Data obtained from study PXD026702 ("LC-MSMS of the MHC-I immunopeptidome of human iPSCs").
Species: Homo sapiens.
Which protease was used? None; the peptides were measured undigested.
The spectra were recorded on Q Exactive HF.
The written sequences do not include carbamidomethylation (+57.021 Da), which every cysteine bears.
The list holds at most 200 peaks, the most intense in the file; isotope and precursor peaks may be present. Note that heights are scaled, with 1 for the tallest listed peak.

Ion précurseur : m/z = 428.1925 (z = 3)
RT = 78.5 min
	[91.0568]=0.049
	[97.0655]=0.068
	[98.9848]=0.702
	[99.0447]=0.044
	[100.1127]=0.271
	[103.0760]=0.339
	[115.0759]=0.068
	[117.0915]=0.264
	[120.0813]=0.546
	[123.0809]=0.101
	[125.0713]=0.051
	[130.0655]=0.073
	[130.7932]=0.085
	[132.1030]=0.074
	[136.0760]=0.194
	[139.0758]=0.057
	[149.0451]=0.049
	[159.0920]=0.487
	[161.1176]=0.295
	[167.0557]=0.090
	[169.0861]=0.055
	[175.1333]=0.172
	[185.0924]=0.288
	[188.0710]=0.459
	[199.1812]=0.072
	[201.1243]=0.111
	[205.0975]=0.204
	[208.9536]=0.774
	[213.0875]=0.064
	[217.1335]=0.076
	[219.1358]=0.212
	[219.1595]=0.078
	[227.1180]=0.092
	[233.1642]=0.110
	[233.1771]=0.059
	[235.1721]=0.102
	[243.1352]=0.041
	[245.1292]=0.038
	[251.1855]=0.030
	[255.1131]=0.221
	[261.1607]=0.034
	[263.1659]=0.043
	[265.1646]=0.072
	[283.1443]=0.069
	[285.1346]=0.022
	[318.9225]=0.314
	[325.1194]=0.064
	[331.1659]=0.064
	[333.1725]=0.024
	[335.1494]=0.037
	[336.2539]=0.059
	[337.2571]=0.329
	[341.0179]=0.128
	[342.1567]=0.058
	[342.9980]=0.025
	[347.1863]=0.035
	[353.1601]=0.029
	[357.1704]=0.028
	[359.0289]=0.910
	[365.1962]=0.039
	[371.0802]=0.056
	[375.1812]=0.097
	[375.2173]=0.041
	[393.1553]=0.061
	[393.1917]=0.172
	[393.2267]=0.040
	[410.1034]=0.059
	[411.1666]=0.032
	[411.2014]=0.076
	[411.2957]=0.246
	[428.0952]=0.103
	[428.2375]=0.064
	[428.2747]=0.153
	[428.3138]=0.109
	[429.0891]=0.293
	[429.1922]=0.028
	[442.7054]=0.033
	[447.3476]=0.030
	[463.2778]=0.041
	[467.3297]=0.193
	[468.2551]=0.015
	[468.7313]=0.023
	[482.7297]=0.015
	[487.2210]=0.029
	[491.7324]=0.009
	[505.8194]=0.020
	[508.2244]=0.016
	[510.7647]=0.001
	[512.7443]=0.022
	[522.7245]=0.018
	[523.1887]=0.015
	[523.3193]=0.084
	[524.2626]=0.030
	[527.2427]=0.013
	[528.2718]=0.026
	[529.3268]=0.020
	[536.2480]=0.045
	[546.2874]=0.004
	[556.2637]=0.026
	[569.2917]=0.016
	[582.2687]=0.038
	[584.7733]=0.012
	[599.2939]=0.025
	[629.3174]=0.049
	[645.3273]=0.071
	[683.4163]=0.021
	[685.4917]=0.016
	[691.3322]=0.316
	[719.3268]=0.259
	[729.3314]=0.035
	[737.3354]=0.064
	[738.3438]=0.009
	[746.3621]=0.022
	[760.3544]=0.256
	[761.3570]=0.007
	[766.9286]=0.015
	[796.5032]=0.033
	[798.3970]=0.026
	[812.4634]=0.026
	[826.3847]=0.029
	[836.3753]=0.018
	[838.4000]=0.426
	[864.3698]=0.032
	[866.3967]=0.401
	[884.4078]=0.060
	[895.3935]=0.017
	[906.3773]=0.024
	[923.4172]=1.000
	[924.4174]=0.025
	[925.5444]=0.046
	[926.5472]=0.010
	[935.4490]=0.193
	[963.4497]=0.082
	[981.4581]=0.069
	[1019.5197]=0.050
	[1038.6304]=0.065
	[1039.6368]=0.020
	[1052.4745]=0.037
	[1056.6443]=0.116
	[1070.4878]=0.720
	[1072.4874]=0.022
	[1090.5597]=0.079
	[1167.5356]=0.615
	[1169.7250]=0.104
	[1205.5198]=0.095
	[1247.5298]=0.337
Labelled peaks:
120.0813	imm F
136.0760	imm Y
159.0920	imm W
185.0924	a2
205.0975	y1
213.0875	b2
342.1567	y2
556.2637	int DRFH
582.2687	int FYDR
645.3273	y4
760.3544	y5
761.3570	y5 13C
826.3847	int PFYDRF
923.4172	y6
924.4174	y6 13C
1052.4745	y7-H2O
1070.4878	y7
1167.5356	y8
Suggested sequence: DPFYDRFHW, 99%
PTMs: none; Error: -0.8 ppm; Intensity explained: 26%; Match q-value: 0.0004; Protein: Kinesin-like protein KIF1B (KIF1B, O60333); Residues: 878-886; Protein's organism: Homo sapiens; Measured neutral mass: 1281.556 Da